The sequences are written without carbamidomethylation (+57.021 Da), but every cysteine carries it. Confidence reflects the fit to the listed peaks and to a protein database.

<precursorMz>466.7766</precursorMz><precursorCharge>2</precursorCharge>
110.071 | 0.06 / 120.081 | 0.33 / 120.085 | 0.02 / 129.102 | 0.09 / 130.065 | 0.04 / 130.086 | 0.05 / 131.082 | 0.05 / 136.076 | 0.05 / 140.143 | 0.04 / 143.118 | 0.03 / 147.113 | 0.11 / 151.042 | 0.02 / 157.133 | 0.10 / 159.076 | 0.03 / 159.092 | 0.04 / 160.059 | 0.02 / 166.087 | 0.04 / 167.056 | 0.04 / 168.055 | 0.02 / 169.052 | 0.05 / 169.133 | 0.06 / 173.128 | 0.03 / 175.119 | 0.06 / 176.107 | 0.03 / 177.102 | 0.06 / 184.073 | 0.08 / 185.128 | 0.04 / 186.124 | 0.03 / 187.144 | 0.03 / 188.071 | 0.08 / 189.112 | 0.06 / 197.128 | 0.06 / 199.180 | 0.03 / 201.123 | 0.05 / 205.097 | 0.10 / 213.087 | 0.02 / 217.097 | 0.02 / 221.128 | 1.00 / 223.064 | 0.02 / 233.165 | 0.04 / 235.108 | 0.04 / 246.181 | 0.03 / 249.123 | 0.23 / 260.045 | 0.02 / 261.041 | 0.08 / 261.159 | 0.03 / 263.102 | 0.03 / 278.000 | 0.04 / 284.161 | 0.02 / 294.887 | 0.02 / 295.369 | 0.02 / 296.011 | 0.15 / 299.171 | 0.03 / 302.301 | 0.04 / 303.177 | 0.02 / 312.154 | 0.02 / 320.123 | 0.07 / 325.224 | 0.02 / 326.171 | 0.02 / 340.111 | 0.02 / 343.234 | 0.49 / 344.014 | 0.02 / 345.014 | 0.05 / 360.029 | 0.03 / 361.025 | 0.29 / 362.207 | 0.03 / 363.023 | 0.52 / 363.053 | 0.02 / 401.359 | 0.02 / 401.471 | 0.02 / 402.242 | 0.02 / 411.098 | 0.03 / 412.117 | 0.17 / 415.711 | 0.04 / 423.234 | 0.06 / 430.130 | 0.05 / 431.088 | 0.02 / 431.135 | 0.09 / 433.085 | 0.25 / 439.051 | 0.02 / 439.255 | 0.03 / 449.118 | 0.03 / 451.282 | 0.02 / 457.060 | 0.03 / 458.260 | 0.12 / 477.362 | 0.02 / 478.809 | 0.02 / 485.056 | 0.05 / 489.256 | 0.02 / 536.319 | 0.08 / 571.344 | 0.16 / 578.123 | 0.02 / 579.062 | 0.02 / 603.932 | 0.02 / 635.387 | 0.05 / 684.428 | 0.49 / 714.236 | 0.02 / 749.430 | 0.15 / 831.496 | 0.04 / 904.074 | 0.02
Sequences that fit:
#1 TFLIDPVK: 99%
Modifications: none; Formula: C45H73N9O12; Matched intensity: 42%; Bonds covered: 7 of 7; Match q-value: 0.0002; Protein match: FACT complex subunit (A0A0F7SS32); Taxon: Phaffia rhodozyma; Observed mass: 931.539 Da
Labelled peaks:
y_1 +K 147.113
y_2 +V 246.181
y_3 +P 343.234
y_4 +D 458.260
y_5 +I 571.344
y_6 +L 684.428
y_7 +F 831.496
b_2 +TF 249.123
b_3 +L 362.207
y_1-H2O 129.102
y_1-NH3 130.086
y_3-H2O 325.224
a_2 221.128
internal-DPV 312.154
internal-IDP 326.171
internal-LIDP 439.255
immonium F 120.081
Apparently also in the isolation window: ALNVLFTR [z=2] - y_1 175.119, b_2 185.128, b_3 299.171, y_3 423.234, y_4 536.319, y_5 635.387, y_6 749.430

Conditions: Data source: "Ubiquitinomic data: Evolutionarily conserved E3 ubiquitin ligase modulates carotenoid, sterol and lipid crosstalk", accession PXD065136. The sample material stems from Phaffia rhodozyma. Conditions of this sample: strain: CBS 6938; genotype: wild type; material: cells; time: 12 h culture; extract: K-ε-GG ubiquitin remnant peptide enrichment. Protein digestion was performed with trypsin. MS instrument: Q Exactive HF-X | fragmentation: HCD.